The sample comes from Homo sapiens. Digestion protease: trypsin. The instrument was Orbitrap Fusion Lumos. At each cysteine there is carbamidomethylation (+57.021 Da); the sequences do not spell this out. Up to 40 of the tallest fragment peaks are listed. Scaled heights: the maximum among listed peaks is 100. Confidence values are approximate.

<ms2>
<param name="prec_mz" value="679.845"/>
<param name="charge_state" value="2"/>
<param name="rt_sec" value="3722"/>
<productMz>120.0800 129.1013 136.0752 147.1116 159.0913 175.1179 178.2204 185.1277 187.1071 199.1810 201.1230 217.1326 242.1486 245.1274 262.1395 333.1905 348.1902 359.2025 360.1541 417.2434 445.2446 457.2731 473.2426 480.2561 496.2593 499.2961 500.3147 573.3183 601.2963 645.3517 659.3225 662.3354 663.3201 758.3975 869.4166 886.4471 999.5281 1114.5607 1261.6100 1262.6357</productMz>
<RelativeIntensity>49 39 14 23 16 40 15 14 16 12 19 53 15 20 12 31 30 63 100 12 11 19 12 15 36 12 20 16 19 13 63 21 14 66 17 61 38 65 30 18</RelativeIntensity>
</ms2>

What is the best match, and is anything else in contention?
PFDLQVYHPSR
Confidence: confident, 99%

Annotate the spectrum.
- 360.15: b3
- 758.40: y6
- 1114.56: y9
- 359.20: y3
- 659.32: y5
- 886.45: y7
- 217.13: a2
- 120.08: imm F
- 175.12: y1
- 999.53: y8
- 496.26: y4
- 245.13: b2
- 601.30: b5
- 869.42: y7-NH3
- 242.15: internal LQ
- 136.08: imm Y
- 473.24: b4
- 445.24: a4

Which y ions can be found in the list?
y1, y3, y4, y5, y6, y7, y8 and y9.

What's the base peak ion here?
The peak at m/z 360.1541 is the ion b3, which here means the first 3 residues (PFD), charge 1+.